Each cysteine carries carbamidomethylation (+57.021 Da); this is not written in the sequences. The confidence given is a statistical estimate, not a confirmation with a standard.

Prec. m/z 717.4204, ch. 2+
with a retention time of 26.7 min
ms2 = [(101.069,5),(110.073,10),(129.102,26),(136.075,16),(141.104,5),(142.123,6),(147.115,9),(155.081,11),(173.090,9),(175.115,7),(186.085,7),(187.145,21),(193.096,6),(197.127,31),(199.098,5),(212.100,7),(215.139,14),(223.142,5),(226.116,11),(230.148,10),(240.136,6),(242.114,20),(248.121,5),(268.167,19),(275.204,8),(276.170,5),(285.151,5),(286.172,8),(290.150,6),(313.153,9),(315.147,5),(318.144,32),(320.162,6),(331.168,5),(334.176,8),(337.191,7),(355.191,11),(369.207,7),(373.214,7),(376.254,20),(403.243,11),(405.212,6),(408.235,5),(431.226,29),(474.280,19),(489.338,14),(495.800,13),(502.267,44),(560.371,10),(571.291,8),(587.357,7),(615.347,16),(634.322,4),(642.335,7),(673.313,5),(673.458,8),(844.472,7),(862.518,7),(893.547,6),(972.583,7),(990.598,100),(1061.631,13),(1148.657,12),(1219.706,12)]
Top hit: LTASAPGYLAITKK - 99%
Mods: none
Formula: C66H112N16O19
Theoretical neutral mass: 1432.8290 Da
Error: -1.9 ppm
Intensity explained: 71%
Bonds covered: 11 of 13
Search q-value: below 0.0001
Protein: Carboxypeptidase E (G1SUM6)
Location: 417-430
Taxon: Oryctolagus cuniculus
Neutral mass: 1432.826 Da
Order not shown by the fragments: L1-T2, G7-Y8
Peak assignments:
ion	m/z
y(1)	147.115
y(2)	275.204
y(3)	376.254
y(4)	489.338
y(5)	560.371
y(6)	673.458
y(8)	893.547
y(9)	990.598
y(9)^2+	495.800
y(10)	1061.631
y(11)	1148.657
y(12)	1219.706
b(2)	215.139
b(3)	286.172
b(4)	373.214
y(1)-H2O	129.102
y(9)-H2O	972.583
b(2)-H2O	197.127
b(3)-H2O	268.167
b(4)-H2O	355.191
a(2)	187.145
PG internal	155.081
TA internal	173.090
APG internal	226.116
TK internal	230.148
PGY internal	318.144
GYL internal	334.176
GYLA internal	405.212
PGYL internal	431.226
PGYLA internal	502.267
PGYLAI internal	615.347
immonium Y	136.075

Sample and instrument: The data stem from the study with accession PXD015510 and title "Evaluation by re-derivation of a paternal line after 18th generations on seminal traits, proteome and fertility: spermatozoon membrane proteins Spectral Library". The sample analysed here came from Oryctolagus cuniculus cuniculus. The study asks whether 18 generations of selection for daily growth in a paternal rabbit line changed seminal traits, seminal plasma and sperm proteome, and fertility, comparing two groups re-derived from vitrified embryos. This dataset is the spectral library for spermatozoon membrane proteins, built from a pool of all membrane samples. Pooled sperm membrane protein extracts resolved by 1D SDS-PAGE, 5 gel slices in-gel trypsin digested; nanoLC C18 30-min gradient on TripleTOF 5600, data-dependent acquisition for SWATH spectral library. The digesting enzyme was trypsin. The instrument was TripleTOF 5600.